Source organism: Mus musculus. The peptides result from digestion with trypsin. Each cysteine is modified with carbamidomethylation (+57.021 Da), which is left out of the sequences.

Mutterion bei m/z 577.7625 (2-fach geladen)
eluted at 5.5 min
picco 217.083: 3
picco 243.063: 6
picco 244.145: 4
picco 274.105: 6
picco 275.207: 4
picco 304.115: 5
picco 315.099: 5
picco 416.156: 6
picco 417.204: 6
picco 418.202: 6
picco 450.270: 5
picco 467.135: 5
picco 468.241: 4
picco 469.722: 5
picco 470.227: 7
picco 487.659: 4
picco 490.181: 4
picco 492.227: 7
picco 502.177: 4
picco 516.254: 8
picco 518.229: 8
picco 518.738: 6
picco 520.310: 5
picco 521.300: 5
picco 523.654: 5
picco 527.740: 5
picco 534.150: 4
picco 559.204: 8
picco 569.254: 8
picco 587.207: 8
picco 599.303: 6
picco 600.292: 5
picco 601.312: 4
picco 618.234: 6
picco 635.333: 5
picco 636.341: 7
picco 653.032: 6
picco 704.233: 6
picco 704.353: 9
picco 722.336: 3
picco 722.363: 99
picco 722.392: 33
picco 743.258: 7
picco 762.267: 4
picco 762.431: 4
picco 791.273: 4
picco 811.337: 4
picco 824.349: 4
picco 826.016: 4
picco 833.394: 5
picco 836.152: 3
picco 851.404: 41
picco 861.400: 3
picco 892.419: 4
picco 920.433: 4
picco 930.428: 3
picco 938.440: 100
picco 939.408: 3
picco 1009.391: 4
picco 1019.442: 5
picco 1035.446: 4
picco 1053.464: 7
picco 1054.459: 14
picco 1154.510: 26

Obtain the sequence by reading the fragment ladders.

The precursor m/z of 577.7625 at charge 2+ translates to a neutral mass of 1153.510 Da.

The y-ion series, read from the C-terminus, with a start of 19.018 (water plus a proton):
y2 275.207: +256.189 = a mass that would fit K + K
y? 520.310: +245.103 = perhaps M + N (order unknown)
y? 635.333: +115.023 = D
y? 722.363: +87.030 = S
y? 851.404: +129.041 = E
y? 938.440: +87.036 = S
y? 1053.464: +115.024 = D
Gap between the last y ion and the whole peptide (MH+): 101.05 = T

b ladder from the N-terminus, baseline proton = 1.007:
b2 217.083: +216.076 = perhaps D + T, or E + S (order unknown)
b3 304.115: +87.032 = S

Sequence with mass gaps: TDSESD[gap 245.103][gap 256.189].

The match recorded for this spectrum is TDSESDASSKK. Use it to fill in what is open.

The gap of 245.103 is ASS, calculated 245.101.
The gap of 256.189 is KK, calculated 256.190.
Its calculated mass is 1153.510 Da, and the precursor gives 1153.510.

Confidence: 99%
Fragment assignments:
- 275.207: y2
- 520.310: y5
- 635.333: y6
- 722.363: y7
- 851.404: y8
- 938.440: y9
- 469.722: y9^2
- 1053.464: y10
- 217.083: b2
- 304.115: b3
- 704.353: y7-H2O
- 833.394: y8-H2O
- 417.204: y8-H2O^2
- 920.433: y9-H2O
- 1035.446: y10-H2O
- 518.229: y10-H2O^2
- 502.177: b5-H2O
- 569.254: parent-NH3^2
- 1154.510: parent
- 274.105: int(SDA)